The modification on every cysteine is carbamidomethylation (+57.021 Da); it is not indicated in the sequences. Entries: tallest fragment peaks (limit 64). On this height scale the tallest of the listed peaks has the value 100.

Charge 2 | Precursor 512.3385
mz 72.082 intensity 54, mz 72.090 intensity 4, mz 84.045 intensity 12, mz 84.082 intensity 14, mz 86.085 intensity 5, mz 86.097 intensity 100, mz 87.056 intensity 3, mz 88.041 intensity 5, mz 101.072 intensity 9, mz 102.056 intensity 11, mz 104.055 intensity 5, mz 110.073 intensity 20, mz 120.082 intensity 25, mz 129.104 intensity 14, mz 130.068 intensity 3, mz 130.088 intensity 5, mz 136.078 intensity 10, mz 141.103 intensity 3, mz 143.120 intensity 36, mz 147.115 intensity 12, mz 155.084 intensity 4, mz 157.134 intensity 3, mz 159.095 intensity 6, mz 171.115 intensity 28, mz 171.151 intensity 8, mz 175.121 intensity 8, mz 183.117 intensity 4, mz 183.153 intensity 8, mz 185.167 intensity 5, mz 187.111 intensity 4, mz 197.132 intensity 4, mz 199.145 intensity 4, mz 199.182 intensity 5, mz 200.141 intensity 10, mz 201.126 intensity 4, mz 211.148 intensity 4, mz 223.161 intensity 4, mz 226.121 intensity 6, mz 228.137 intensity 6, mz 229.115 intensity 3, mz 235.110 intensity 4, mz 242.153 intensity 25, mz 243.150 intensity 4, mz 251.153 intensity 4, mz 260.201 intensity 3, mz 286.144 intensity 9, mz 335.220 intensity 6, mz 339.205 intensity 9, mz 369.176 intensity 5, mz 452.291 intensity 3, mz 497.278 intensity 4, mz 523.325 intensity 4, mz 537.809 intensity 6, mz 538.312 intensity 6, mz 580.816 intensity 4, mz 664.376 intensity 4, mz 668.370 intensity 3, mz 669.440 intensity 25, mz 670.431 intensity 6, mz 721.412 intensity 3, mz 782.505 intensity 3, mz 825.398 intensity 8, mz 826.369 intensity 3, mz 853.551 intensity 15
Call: AVALPQLLAK
Est. probability: 98%
Mass error: +13.3 ppm
Matched intensity: 63%
Cleavages seen: 5 of 9
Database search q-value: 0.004
Protein: Cohesin subunit SA-2 (STAG2, Q8N3U4)
Position in protein: 568-577
Organism: Homo sapiens
Precursor neutral mass: 1022.662 Da
Peaks accounted for: immonium V (72.082), immonium Q-NH3 (84.045), immonium K-NH3 (84.082), immonium L/I (86.097), immonium Q (101.072), y1-H2O (129.104), y1-NH3 (130.088), a2 (143.120), y1 (147.115), b2 (171.115), internal-LP-CO (183.153), y2-H2O (200.141), y2-NH3 (201.126), internal-LP (211.148), internal-PQ (226.121), b3 (242.153), y6(2+) (335.220), internal-LPQ (339.205), b5 (452.291), internal-PQLLA (523.325), y6 (669.440), y7 (782.505), y8 (853.551)

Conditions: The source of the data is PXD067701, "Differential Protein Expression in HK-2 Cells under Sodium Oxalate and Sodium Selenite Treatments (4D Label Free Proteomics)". Species sampled: Homo sapiens. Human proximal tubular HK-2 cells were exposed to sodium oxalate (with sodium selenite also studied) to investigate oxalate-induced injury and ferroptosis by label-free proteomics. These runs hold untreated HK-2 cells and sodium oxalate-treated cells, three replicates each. Conditions of this sample: strain: HK-2; material: cells. Protease used: trypsin. These are HCD spectra acquired on Q Exactive.